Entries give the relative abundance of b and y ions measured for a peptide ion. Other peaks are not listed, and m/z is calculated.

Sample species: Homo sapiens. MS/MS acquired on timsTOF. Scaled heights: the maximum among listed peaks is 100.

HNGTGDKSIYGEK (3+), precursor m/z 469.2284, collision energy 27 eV
276.155 40 y2
333.177 26 y3
399.180 87 b8++
410.178 40 b4
455.723 67 b9++
470.243 56 y8++
496.240 89 y4
537.254 28 b10++
549.277 34 y10++
565.765 20 b11++
577.788 23 y11++
609.324 36 y5
630.286 27 b12++
634.810 54 y12++
696.356 100 y6
710.322 16 b7
797.354 23 b8
910.438 15 b9
939.478 28 y8
996.500 8 y9
1073.501 18 b10
1097.547 22 y10

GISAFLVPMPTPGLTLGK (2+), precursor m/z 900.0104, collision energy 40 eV
258.145 12 b3
317.218 14 y3
329.182 12 b4
418.266 14 y4
476.250 6 b5
531.350 9 y5
588.372 15 y6
589.334 21 b6
685.424 9 y7
688.403 91 b7
785.456 10 b8
786.472 3 y8
883.525 18 y9
916.496 5 b9
1013.549 14 b10
1014.565 8 y10
1111.618 100 y11
1114.597 17 b11
1210.686 11 y12
1211.649 5 b12
1323.771 6 y13
1381.755 7 b14
1470.839 12 y14

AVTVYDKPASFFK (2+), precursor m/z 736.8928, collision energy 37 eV
272.160 74 b3
371.229 39 b4
528.282 100 y4
534.292 16 b5
599.319 22 y5
649.319 84 b6
696.372 41 y6
824.466 47 y7
939.493 71 y8
1102.557 20 y9
1179.604 17 b11
1201.625 16 y10
1302.673 16 y11